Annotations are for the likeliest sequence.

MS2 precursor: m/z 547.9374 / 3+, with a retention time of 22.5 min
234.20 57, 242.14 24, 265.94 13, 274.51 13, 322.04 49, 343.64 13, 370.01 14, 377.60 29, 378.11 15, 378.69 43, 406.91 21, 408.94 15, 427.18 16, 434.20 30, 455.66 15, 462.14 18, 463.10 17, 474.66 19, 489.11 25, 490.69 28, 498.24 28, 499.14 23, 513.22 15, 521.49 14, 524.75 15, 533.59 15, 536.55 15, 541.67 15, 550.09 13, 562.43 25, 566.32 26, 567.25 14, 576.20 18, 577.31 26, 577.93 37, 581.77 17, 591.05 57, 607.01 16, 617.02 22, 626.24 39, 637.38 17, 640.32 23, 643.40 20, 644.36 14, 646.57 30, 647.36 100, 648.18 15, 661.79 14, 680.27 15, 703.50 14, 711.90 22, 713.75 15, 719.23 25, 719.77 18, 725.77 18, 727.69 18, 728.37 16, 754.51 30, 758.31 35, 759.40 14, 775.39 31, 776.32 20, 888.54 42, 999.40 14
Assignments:
- y2, 234.20
- b7++, 434.20
- y4, 462.14
- b8++, 498.24
- y5, 576.20
- y10++, 577.31
- b10++, 591.05
- b5, 626.24
- b11++, 640.32
- y6, 647.36
- y6 iso1, 648.18
- y12++, 727.69
- y7, 775.39
- y7 iso1, 776.32
- y8, 888.54
Rank 1: STYHHQLQANVESK (prob. 0.99)
Mods: none
Formula: C70H108N22O24
Precursor error: -0.2 ppm
Intensity explained: 35%
Bonds covered: 10 of 13
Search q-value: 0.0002
Measured neutral mass: 1640.790 Da
Termini: one end was not made by the enzyme

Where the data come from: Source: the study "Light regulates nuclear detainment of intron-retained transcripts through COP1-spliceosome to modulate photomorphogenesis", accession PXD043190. The origin of the sample is Arabidopsis thaliana. enzyme=trypsin. Instrument = Orbitrap Fusion; fragmentation = HCD. Fragment masses are of low resolution, good to about 0.5 m/z.